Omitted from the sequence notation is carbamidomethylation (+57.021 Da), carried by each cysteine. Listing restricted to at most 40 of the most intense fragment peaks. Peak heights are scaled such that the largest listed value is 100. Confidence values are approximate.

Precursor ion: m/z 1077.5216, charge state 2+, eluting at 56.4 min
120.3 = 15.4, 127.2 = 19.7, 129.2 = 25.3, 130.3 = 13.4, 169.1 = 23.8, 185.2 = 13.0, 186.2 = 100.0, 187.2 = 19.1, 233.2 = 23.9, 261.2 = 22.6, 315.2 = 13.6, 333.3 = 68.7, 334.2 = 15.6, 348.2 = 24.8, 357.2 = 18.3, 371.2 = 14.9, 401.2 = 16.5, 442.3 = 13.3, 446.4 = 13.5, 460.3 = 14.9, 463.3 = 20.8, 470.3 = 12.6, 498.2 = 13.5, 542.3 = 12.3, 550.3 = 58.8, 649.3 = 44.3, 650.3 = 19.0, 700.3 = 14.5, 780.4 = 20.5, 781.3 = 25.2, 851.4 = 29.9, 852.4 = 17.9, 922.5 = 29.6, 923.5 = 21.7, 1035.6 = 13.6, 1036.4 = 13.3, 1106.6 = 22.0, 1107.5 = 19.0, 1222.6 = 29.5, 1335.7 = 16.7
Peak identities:
  261.2 y2 +NK
  348.2 y3 +S
  463.3 y4 +D
  550.3 y5 +S
  649.3 y6 +V
  780.4 y7 +M
  851.4 y8 +A
  922.5 y9 +A
  1035.6 y10 +L
  1106.6 y11 +A
  186.2 b2 +GQ
  333.3 b3 +F
  446.4 b4 +I
  169.1 b2-NH3
  315.2 b3-H2O
  120.3 imm. F
  650.3 y6 iso1
  852.4 y8 iso1
  923.5 y9 iso1
  1107.5 y11 iso1
Ranked matches:
1. GQFISASEIDALAAMVSDSNK, 99%
Calculated mass: 2153.0310 Da
Error: -1.1 ppm
Explained intensity: 63%

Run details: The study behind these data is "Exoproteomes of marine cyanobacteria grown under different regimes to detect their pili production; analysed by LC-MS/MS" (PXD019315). Taxonomy: Synechococcus sp. Sample details: strain: WH7803; genotype: wild type; medium: ASW medium. Digestion was done with trypsin. MS/MS on Orbitrap Fusion, fragmentation by HCD. Low-resolution MS/MS; allow 0.5 m/z on fragment masses.